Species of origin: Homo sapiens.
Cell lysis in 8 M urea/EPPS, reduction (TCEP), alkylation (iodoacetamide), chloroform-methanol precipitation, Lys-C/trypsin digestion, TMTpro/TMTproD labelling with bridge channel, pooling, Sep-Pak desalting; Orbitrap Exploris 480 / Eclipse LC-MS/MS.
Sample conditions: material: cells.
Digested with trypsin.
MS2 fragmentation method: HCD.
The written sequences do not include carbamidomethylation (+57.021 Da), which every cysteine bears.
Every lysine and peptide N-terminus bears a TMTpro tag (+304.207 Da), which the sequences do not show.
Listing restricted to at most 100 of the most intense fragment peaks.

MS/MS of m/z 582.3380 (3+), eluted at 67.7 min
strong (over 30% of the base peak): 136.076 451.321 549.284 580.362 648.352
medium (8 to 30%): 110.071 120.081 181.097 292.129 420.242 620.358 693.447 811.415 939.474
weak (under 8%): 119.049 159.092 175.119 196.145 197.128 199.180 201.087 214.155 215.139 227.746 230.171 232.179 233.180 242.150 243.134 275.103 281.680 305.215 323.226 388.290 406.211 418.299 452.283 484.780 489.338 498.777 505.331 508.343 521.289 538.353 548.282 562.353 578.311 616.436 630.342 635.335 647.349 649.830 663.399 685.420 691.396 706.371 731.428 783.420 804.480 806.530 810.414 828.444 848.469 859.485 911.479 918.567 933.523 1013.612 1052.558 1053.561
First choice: DEVYQILEK (99%)
Formula: C67[13C]14H131N13[15N]4O24
Matched intensity: 77%
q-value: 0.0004
From protein: Kinesin-like protein KIF11 (KIF11, P52732)
Residues: 208-216
Precursor neutral mass: 1743.992 Da
Interpreted peaks: 451.321 (y1), 580.362 (y2), 693.447 (y3), 806.530 (y4), 420.242 (b1), 549.284 (b2), 648.352 (b3), 811.415 (b4), 939.474 (b5), 1052.558 (b6), 562.353 (y2-H2O), 281.680 (y2-H2O^2), 630.342 (b3-H2O), 521.289 (a2), 620.358 (a3), 783.420 (a4), 911.479 (a5), 214.155 (QI-CO internal), 215.139 (LE-CO internal), 242.150 (QI internal), 243.134 (LE internal), 292.129 (YQ internal), 136.076 (Y immonium), 305.215 (tag ion)